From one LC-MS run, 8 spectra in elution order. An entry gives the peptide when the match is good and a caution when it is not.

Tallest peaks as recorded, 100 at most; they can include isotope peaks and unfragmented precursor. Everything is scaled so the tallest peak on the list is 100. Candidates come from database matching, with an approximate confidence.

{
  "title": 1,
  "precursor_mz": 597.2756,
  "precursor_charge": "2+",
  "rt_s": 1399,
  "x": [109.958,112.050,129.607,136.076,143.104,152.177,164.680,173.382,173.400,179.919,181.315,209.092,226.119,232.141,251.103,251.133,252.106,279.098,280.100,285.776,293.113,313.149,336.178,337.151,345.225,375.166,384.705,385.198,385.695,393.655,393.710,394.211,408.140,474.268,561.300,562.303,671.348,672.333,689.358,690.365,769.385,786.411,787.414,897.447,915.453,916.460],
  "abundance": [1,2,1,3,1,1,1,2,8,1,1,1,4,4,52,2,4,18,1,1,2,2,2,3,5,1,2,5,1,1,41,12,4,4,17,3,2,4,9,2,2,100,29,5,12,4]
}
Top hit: no confident match
Observed mass: 1192.537 Da

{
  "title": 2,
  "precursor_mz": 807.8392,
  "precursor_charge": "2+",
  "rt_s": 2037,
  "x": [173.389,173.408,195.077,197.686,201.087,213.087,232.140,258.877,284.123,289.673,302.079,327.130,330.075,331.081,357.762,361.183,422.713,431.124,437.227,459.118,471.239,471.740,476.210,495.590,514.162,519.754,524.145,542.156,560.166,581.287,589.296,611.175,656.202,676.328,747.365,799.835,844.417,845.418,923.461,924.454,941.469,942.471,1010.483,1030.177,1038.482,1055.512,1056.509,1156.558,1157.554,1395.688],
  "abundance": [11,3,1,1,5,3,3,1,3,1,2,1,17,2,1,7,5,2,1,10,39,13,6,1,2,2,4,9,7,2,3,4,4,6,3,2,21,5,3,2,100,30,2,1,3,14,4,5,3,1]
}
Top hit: unassigned
Observed mass: 1613.664 Da

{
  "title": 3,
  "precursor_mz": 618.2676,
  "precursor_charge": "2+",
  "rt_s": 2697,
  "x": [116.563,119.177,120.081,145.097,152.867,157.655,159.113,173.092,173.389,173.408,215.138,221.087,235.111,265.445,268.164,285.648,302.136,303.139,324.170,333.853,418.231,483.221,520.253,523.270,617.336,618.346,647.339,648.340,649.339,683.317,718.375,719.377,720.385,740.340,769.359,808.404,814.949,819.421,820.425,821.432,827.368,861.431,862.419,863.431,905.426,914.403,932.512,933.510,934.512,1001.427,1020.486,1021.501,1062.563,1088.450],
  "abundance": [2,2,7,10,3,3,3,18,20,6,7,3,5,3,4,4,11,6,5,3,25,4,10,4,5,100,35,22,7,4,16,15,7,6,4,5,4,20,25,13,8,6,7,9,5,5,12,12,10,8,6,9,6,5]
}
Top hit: FSSSSGYGGGSSR
Certainty: 99%
Precursor error: -0.6 ppm
Matched intensity: 9%
From protein: Keratin, type I cytoskeletal 9 (KRT9, P35527)
Species: Homo sapiens
Observed mass: 1234.521 Da
Fragment matches: 520.253 y6, 827.368 y9, 1001.427 y11, 120.081 imm(F), 740.340 y8, 914.403 y10, 235.111 b2, 683.317 y7

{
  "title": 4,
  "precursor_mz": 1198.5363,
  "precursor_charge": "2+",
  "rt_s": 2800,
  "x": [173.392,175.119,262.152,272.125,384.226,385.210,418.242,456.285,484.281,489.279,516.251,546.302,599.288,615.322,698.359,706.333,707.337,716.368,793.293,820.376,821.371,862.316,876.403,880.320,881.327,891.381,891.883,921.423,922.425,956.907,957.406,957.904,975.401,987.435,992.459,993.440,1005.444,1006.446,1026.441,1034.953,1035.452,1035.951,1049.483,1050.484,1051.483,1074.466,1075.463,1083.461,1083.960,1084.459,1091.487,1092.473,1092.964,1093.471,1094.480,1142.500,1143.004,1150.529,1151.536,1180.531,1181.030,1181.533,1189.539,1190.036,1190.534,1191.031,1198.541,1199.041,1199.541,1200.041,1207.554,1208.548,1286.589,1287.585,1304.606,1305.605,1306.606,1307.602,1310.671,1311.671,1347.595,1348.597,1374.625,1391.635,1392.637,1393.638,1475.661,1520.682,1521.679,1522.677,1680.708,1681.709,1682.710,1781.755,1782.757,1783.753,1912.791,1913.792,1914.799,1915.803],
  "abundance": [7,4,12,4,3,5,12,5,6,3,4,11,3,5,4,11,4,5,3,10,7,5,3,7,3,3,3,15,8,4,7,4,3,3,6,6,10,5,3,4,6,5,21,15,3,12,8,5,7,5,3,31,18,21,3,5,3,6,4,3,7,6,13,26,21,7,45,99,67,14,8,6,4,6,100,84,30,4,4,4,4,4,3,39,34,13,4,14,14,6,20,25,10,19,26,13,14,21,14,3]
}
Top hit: no peptide assigned
Observed mass: 2395.058 Da

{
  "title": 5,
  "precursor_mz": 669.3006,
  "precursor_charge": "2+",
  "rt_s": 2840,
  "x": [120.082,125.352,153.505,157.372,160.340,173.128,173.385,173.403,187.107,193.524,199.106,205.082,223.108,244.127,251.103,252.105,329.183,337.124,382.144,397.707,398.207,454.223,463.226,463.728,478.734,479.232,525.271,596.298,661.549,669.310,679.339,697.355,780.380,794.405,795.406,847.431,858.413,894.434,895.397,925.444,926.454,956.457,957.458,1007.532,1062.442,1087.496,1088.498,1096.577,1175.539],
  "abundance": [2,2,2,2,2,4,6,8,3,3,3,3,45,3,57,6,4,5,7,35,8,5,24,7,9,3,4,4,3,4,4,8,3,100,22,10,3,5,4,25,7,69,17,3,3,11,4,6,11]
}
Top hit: not identified
Observed mass: 1336.587 Da

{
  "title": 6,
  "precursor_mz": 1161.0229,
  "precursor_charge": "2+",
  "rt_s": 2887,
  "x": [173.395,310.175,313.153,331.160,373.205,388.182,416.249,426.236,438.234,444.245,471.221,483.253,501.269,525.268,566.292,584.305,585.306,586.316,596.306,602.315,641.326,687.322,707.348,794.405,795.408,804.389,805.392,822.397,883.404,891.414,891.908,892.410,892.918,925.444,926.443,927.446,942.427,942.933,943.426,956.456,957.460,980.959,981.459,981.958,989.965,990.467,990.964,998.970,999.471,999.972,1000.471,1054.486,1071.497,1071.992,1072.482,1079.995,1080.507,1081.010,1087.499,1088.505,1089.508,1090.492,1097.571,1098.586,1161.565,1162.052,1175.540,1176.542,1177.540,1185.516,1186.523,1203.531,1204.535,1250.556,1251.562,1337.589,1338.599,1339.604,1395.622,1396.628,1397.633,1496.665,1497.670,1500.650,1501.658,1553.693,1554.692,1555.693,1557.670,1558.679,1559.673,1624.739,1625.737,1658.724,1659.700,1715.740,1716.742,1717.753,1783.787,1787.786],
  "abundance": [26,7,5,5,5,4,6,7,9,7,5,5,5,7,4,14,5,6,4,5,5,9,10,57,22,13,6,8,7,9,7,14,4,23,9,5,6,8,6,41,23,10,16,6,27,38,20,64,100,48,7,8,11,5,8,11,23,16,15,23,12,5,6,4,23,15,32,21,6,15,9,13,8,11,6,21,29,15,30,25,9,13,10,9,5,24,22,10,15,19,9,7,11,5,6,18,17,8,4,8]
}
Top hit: unidentified
Observed mass: 2320.031 Da

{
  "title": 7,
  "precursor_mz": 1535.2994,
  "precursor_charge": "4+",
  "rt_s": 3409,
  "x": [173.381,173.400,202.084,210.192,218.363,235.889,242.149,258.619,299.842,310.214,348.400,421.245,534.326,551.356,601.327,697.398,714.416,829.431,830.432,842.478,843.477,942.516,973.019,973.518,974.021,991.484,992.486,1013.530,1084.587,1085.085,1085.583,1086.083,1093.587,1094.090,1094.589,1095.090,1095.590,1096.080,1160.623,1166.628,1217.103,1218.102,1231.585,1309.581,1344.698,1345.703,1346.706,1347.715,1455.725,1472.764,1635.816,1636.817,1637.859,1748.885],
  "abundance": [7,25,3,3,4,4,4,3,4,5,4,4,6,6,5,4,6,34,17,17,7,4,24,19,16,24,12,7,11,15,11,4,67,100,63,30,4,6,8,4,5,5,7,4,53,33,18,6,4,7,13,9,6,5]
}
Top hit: unknown
Observed mass: 6137.168 Da

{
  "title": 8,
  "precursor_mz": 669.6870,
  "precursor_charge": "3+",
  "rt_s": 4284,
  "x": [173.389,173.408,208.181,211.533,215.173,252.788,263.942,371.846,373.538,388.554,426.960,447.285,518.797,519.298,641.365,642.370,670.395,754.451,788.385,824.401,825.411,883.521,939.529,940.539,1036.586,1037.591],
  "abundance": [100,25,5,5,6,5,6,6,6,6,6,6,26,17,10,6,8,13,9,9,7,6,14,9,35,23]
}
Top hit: FPMTFTVFPGQLFSLFK
Certainty: 90%
Precursor error: +0.8 ppm
Matched intensity: 45%
From protein: Leucine-specific-binding protein (livK, A0A0D8FQH3)
Species: Ferrimicrobium acidiphilum
Observed mass: 2006.039 Da
Fragment matches: 1036.586 y9, 518.797 y9++, 1037.591 y9 13C, 519.298 y9++ 13C, 939.529 y8, 754.451 y6, 641.365 y5, 824.401 b7, 940.539 y8 13C, 825.411 b7 13C, 642.370 y5 13C

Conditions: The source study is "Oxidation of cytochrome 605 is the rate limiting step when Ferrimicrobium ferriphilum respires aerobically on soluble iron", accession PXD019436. Species sampled: Ferrimicrobium acidiphilum DSM 19497. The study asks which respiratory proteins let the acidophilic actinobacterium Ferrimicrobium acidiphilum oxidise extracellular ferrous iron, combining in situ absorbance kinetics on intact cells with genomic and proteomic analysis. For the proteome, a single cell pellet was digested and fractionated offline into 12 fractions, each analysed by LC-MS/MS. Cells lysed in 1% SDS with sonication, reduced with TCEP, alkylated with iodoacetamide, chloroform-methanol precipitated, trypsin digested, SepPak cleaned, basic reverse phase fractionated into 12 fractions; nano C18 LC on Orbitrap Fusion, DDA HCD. The sample: run type: fraction series; strain: DSM 19497; material: cells; fraction: basic reverse phase fraction 01. Proteins were cut into peptides with trypsin. Fragmentation: HCD; instrument: Orbitrap Fusion.